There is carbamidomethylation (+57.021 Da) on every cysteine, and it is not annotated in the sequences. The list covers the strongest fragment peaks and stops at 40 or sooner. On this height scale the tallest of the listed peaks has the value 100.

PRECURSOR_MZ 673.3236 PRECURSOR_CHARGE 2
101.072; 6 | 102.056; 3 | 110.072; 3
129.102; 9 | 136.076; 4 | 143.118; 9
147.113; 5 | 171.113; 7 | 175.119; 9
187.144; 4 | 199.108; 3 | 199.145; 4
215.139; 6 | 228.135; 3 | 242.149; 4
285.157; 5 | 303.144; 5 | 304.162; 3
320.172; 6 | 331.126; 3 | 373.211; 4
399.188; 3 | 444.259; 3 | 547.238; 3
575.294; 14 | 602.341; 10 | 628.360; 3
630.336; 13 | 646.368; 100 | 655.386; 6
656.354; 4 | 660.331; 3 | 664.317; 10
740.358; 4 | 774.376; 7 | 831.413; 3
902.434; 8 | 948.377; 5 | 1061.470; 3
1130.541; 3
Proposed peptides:
1) QSDIQNLNEER | 99%
Formula: C53H88N18O23; Calculated monoisotopic mass: 1344.6270 Da; Mass error: +4.2 ppm; Intensity explained: 18%; Bonds covered: 7 of 10; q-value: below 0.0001; From protein: GATOR2 complex protein MIOS (MIOS, Q9NXC5); Position in protein: 480-490; Protein's organism: Homo sapiens; Measured neutral mass: 1344.633 Da
Peaks accounted for:
mz,ion
101.072,a1+
102.056,imm(E)
175.119,y1+
304.162,y2+
331.126,b3+
660.331,y5+
664.317,precursor-H2O++
774.376,y6+
902.434,y7+
1130.541,y9+

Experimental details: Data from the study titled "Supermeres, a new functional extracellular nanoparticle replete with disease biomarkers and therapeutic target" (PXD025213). The sample was taken from Homo sapiens. Enzyme used for proteolysis: trypsin. Acquired on Q Exactive Plus with HCD.